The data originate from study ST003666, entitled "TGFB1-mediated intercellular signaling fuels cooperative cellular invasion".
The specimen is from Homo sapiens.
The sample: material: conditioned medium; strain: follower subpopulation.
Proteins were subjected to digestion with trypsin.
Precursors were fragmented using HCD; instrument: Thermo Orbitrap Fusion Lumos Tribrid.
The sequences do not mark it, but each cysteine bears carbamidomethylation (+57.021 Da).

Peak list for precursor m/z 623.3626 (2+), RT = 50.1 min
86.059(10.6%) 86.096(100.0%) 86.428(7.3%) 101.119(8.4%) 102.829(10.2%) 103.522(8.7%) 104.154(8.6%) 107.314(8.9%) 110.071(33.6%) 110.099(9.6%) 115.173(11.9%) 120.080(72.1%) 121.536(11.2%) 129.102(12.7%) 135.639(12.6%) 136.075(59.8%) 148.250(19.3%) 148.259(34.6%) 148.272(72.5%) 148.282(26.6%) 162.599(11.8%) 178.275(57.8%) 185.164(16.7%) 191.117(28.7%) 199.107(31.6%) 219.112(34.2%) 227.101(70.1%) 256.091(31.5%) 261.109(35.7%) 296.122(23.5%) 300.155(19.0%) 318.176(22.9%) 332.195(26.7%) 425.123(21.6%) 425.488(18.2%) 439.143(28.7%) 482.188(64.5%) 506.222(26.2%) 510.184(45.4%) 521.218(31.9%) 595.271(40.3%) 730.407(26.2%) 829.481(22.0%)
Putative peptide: FALAIVEALNGK
Conf.: 40%
Observed mass: 1244.711 Da
Marked peaks: imm L/I (86.096); imm F (120.080); y_1-H2O (129.102); a_2 (191.117); b_2 (219.112); internal-VEA (300.155); y_3 (318.176); b_3 (332.195); y_7 (730.407)